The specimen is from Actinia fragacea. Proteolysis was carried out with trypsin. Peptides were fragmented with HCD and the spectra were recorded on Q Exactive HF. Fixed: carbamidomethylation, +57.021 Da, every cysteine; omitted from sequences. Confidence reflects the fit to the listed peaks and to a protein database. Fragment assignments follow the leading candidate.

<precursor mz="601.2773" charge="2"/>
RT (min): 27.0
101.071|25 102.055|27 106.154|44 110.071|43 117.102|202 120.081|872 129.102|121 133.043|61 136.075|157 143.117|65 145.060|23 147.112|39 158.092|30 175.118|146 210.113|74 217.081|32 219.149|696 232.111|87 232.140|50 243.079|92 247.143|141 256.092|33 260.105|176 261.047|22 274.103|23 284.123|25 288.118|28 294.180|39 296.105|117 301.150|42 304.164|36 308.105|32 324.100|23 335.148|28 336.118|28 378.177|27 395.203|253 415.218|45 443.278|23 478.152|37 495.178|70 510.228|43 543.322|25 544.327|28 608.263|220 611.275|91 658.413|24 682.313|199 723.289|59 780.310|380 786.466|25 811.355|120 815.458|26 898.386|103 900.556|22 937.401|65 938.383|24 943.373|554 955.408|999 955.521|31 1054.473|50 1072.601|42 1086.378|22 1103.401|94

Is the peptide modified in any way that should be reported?
Nope.

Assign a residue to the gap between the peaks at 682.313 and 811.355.
The spacing of 129.042 matches glutamate (E), whose residue mass is 129.043.

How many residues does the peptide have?
It has 11 residues.

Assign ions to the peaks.
175.12: y1
232.14: y2
395.20: y3
510.23: y4
611.28: y5
682.31: y6
811.36: y7
898.39: y8
955.41: y9
1054.47: y10
247.14: b2
304.16: b3
158.09: y1-NH3
378.18: y3-NH3
937.40: y9-H2O
938.38: y9-NH3
219.15: a2
145.06: internal GS
217.08: internal SE
256.09: internal GSE-H2O
274.10: internal GSE
288.12: internal SEA
336.12: internal DYG
102.06: Imm-E
120.08: Imm-F
136.08: Imm-Y

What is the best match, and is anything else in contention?
FVGSEATDYGR
Conf.: almost certain

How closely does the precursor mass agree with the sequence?
-0.9 ppm, based on a calculated m/z of 601.2778.

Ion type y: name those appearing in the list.
y1, y2, y3, y4, y5, y6, y7, y8, y9 and y10.

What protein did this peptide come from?
Reticulocalbin-3 (LOC116294961, A0A6P8HQ76, Actinia tenebrosa), residues 293 to 303.